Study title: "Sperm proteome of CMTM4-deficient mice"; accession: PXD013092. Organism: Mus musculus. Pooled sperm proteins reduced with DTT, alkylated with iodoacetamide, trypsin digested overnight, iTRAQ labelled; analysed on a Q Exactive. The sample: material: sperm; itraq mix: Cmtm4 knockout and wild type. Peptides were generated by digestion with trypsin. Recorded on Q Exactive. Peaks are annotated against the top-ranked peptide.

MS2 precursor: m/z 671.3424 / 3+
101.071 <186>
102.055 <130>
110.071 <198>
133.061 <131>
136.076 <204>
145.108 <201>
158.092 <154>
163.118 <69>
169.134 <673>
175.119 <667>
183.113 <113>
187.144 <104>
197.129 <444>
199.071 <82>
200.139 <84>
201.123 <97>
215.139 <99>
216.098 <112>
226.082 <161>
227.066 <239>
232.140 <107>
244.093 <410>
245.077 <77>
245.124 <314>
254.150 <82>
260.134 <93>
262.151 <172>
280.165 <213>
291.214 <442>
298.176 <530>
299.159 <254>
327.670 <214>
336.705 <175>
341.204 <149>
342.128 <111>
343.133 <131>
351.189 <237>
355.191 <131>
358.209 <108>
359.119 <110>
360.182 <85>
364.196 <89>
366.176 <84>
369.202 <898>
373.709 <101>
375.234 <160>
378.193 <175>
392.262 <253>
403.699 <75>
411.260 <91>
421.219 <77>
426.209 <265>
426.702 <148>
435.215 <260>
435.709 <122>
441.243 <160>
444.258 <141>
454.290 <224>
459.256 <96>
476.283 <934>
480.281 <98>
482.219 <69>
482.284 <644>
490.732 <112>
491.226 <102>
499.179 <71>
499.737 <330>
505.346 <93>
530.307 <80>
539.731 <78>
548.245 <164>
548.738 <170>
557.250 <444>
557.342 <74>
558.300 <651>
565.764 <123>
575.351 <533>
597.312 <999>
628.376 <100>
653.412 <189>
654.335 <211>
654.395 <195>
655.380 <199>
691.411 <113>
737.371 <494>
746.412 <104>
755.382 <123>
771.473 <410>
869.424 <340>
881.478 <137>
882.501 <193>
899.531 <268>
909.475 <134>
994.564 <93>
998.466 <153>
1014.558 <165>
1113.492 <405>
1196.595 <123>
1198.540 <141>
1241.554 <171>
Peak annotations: 597.312 b4, 476.283 y4, 369.202 b2, 169.134 int. VP-CO, 175.119 y1, 482.284 b3, 575.351 y5, 298.176 int. PVT, 737.371 b6-H2O, 557.250 b9++, 197.129 int. VP, 771.473 y7, 244.093 int. NE, 1113.492 b9, 869.424 b7, 499.737 b8++, 245.124 y2-NH3, 899.531 y8, 426.209 b7-H2O++, 435.215 b7++, 299.159 b4++, 227.066 int. ED-H2O, 351.189 b2-H2O, 454.290 a3, 327.670 b5++, 280.165 int. PVT-H2O, 654.335 b5, 145.108 whole tag, 655.380 y6-NH3, 110.071 H immonium, 654.395 y6-H2O, 882.501 y8-NH3, 101.071 Q immonium, 336.705 y6++, 378.193 b6++, 262.151 y2, 1241.554 b10, 548.738 b9-NH3++, 1014.558 y9, 548.245 b9-H2O++, 226.082 int. NE-H2O, 375.234 y3, 158.092 y1-NH3, 998.466 b8, 341.204 a2, 426.702 b7-NH3++, 102.055 E immonium, 755.382 b6, 183.113 int. VT-H2O, 490.732 b8-H2O++, 216.098 int. TN, 359.119 int. NED, 358.209 y3-NH3, 232.140 b1, 187.144 int. TL-CO, 491.226 b8-NH3++, 215.139 int. TL, 201.123 int. VT, 459.256 y4-NH3, 411.260 int. PVTL, 366.176 int. HID, 245.077 int. ED, 557.342 y5-H2O
Best hit: (+144.10)-SHIDGTNEDQVPVTLSR (confidence 0.99)
PTMs: an iTRAQ 4-plex tag on the N-terminus; Molecular formula: C81[13C]3H138N25[15N]O31; Precursor mass error: -1.9 ppm; Cleavages seen: 16 of 16; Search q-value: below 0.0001; Protein's organism: Mus musculus; Measured neutral mass: 2011.005 Da; Residues whose order the peaks leave open: none